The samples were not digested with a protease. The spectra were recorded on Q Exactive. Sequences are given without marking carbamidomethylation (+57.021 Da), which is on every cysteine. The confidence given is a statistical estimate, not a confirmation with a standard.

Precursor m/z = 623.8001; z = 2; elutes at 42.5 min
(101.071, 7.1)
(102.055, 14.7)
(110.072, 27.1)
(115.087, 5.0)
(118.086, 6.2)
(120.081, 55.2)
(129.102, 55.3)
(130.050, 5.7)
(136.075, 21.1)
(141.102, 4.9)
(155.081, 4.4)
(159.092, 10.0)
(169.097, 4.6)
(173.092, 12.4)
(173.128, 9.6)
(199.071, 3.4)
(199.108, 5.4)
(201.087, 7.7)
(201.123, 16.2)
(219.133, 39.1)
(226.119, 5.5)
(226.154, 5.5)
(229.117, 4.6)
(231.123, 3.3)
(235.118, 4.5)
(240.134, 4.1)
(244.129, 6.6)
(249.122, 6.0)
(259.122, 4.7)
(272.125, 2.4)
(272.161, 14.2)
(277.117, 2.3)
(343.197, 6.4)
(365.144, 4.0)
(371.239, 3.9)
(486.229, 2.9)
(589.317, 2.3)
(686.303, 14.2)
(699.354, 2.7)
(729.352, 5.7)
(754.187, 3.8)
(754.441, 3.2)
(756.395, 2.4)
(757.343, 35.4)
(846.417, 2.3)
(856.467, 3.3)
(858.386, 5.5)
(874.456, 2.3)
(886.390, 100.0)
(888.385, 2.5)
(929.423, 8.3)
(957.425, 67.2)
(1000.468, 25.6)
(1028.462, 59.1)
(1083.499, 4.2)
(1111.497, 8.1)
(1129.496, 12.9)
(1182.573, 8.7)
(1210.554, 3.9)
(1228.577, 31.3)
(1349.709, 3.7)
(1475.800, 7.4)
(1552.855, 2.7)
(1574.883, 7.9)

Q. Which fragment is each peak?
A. 102.055 [a(1)+]; 118.086 [y(1)+]; 130.050 [b(1)+]; 173.092 [a(2)+]; 201.087 [b(2)+]; 201.123 [y(2)-H2O+]; 219.133 [y(2)+]; 226.119 [AAT-H2O internal]; 244.129 [AAT internal]; 272.125 [EAA internal]; 272.161 [y(3)-H2O+]; 343.197 [y(4)-H2O+]; 486.229 [b(4)+]; 686.303 [b(6)+]; 729.352 [a(7)+]; 757.343 [b(7)+]; 886.390 [b(8)+]; 957.425 [b(9)+]; 1000.468 [a(10)+]; 1028.462 [b(10)+]; 1111.497 [b(11)-H2O+]; 1129.496 [b(11)+]

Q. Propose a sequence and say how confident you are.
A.
1. (ac)-SAEREAAEAATV	secure

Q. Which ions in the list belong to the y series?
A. y1 and y2.

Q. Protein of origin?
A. Synaptic vesicle membrane protein VAT-1 homolog (Vat1, Q62465), residues 2 to 13.

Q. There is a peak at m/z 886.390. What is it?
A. The ion b(8)+ gives the peak at m/z 886.390; it corresponds to the first 8 residues (SAEREAAE), charge 1+.

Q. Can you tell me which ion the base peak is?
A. m/z 886.390 is assigned as b(8)+, that is, the first 8 residues (SAEREAAE), charge 1+.